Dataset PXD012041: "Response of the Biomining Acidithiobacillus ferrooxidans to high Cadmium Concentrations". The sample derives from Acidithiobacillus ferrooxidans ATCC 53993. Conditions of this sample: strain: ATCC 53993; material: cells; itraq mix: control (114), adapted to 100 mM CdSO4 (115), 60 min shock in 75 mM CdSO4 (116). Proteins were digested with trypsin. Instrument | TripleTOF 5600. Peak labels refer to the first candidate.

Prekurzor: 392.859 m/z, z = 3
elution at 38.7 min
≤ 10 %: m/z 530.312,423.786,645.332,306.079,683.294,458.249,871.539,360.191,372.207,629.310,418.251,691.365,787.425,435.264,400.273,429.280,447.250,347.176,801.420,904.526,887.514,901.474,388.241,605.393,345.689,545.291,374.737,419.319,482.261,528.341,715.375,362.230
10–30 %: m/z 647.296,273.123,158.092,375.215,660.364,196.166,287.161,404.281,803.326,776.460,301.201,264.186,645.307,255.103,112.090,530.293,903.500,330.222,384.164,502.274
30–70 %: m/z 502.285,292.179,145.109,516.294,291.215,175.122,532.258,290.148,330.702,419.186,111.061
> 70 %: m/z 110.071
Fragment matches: 175.122 y1, 290.148 y2, 419.186 y3, 647.296 y5, 292.179 b1, 530.293 b3, 645.307 b4, 158.092 y1-NH3, 273.123 y2-NH3, 384.164 y6-NH3 2+, 375.215 b2-H2O, 264.186 a1, 502.285 a3, 110.071 imm. H, 145.109 whole tag
Putative peptide: (itraq4)-FTHDLEDR, almost certain
Mods: an iTRAQ 4-plex tag on the N-terminus | Explained intensity: 47% | Protein's organism: Acidithiobacillus ferrooxidans | Order taken from the database: T2-H3